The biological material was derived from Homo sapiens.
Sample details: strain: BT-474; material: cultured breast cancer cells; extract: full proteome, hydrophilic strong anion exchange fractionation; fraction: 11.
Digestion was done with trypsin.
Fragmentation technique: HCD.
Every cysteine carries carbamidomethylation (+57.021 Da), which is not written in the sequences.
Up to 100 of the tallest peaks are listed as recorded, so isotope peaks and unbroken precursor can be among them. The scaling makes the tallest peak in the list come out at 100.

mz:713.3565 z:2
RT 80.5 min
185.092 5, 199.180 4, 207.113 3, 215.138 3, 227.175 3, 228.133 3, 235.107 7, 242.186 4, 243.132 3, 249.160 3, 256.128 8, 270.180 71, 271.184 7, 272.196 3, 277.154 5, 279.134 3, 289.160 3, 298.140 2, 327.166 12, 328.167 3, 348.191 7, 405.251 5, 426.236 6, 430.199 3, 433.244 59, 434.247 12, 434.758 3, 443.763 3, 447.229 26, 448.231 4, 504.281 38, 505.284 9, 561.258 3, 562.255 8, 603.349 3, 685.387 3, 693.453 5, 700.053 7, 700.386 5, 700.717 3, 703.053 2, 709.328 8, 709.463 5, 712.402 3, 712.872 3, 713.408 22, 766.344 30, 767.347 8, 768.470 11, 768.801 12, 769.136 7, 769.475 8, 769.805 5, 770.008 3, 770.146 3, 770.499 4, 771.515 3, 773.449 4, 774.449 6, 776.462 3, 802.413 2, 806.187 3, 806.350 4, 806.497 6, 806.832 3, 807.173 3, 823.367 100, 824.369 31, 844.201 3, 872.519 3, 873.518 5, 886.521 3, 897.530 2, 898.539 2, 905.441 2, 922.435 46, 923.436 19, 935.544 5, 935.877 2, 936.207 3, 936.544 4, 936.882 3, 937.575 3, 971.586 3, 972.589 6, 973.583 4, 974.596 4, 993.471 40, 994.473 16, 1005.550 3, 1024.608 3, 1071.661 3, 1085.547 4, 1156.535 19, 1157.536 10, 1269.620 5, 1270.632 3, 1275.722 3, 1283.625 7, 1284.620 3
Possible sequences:
- [Carbamyl]-LLYAVGGFDGTNR (99%)
Mods: carbamylation on the N-terminus | From protein: Kelch-like ECH-associated protein 1 (KEAP1, Q14145) | Species: Homo sapiens | Precursor neutral mass: 1424.698 Da
Annotation:
207.113 → internal YA-28
228.133 → internal AVG
235.107 → internal YA
242.186 → a2
249.160 → internal LY-28
270.180 → b2
271.184 → b2+i
277.154 → internal LY
289.160 → y2
348.191 → internal LYA
405.251 → a3
430.199 → y4-17
433.244 → b3
434.247 → b3+i
447.229 → y4
448.231 → y4+i
504.281 → b4
505.284 → b4+i
562.255 → y5
603.349 → b5
709.328 → y6
766.344 → y7
767.347 → y7+i
823.367 → y8
824.369 → y8+i
922.435 → y9
923.436 → y9+i
993.471 → y10
994.473 → y10+i
1156.535 → y11
1157.536 → y11+i
1269.620 → y12
1270.632 → y12+i